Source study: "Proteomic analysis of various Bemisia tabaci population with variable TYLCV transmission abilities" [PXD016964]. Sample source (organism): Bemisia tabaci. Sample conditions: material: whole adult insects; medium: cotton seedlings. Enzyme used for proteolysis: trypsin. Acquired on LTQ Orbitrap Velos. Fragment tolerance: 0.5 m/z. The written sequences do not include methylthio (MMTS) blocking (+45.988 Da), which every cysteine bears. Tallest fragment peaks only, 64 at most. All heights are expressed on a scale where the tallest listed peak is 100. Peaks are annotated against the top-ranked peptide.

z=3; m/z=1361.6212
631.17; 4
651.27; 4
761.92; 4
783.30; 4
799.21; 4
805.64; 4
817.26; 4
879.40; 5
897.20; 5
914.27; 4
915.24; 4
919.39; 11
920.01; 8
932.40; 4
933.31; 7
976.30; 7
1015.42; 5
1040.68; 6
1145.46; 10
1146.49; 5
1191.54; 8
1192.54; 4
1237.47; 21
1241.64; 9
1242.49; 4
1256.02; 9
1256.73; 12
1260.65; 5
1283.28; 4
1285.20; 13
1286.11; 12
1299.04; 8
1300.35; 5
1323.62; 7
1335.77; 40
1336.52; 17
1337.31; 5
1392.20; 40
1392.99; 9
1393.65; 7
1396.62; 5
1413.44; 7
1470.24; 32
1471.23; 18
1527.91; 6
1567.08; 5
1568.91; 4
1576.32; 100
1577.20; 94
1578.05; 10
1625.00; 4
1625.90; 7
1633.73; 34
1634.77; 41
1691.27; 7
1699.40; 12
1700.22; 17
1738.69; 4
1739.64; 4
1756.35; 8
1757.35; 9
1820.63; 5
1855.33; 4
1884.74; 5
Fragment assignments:
y9 1145.46
y10 1260.65
y12++ 761.92
y13++ 805.64
y14 1738.69
y15++ 919.39
y17++ 1040.68
y19++ 1191.54
y20++ 1241.64
y21++ 1285.20
y22++ 1335.77
y23++ 1392.20
y25++ 1470.24
y26++ 1527.91
y27++ 1576.32
y28++ 1633.73
y29++ 1699.40
y30++ 1756.35
y32++ 1855.33
y33+++ 1256.73
b9 817.26
b10 932.40
b14 1300.35
b15 1413.44
b9-H2O 799.21
b10-H2O 914.27
b10-NH3 915.24
b15-NH3 1396.62
b24++ or y32+++ 1237.47
y9 isotope 1146.49
y14 isotope 1739.64
Top hit: DGGSGPTNMDPDGVITSTWDEIVESFDDMNLKEELLR
Assignment confidence: 0.99
Alternatives: n/a
Calculated monoisotopic mass: 4081.8409 Da
Error: +0.2 ppm
Explained intensity: 54%
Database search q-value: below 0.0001
Protein: Eukaryotic initiation factor 4A (BEMITA_LOCUS11652, A0A9P0CFY4)
Protein positions: 52-88
Organism: Bemisia tabaci
Order not shown by the fragments: D1-S4, P6-T7, G13-V14, W19-D20, E21-I22, F26-D27, M29-R37